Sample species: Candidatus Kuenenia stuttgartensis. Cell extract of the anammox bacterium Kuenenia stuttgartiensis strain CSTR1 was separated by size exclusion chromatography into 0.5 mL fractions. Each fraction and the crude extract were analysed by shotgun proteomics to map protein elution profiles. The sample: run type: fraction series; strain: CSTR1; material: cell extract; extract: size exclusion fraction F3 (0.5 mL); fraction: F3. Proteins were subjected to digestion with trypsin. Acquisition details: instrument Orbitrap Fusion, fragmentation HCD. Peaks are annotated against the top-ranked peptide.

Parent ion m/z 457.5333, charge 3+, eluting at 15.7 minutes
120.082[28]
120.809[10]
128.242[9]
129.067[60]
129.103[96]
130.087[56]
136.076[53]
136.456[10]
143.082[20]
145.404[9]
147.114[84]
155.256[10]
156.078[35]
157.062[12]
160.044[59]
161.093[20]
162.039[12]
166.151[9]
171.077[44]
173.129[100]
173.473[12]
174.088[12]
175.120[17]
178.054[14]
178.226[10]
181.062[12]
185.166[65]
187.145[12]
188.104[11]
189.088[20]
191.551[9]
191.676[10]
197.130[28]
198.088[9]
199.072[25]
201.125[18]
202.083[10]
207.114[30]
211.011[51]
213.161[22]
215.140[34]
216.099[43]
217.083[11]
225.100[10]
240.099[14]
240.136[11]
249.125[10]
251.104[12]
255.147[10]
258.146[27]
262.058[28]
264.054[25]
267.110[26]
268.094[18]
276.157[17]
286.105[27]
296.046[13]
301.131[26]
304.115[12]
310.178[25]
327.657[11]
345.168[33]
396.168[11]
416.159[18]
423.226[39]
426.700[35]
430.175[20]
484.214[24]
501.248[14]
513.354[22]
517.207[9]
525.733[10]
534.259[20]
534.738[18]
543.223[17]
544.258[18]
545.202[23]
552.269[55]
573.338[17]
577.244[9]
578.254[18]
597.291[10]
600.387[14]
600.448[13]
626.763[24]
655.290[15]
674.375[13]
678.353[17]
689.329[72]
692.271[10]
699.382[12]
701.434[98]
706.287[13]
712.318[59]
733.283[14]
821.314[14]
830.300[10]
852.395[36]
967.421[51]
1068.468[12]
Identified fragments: 147.114 [y1], 276.157 [y2], 423.226 [y3], 552.269 [y4], 689.329 [y5], 345.168 [y5^2+], 852.395 [y6], 426.700 [y6^2+], 967.421 [y7], 484.214 [y7^2+], 1068.468 [y8], 534.738 [y8^2+], 578.254 [y9^2+], 216.099 [b2], 129.103 [y1-H2O], 130.087 [y1-NH3], 258.146 [y2-H2O], 534.259 [y4-H2O], 525.733 [y8-H2O^2+], 626.763 [y10-NH3^2+], 198.088 [b2-H2O], 199.072 [b2-NH3], 286.105 [b3-NH3], 188.104 [a2], 304.115 [int(STD)], 416.159 [int(DYH)], 430.175 [int(YHE)], 517.207 [int(TDYH)], 543.223 [int(HEFE)], 545.202 [int(DYHE)], 577.244 [int(YHEF)], 120.082 [immonium F], 136.076 [immonium Y]
Best candidate: TNSTDYHEFEK
Confidence in the match: very strong, 99%
Modified residues: none | Elemental formula: C59H83N15O23 | Share of listed intensity explained: 42% | Cleavages seen: 9 of 10 | Protein match: Efflux pump membrane transporter BepE (acrB, Q1Q0X7) | Location: 686-696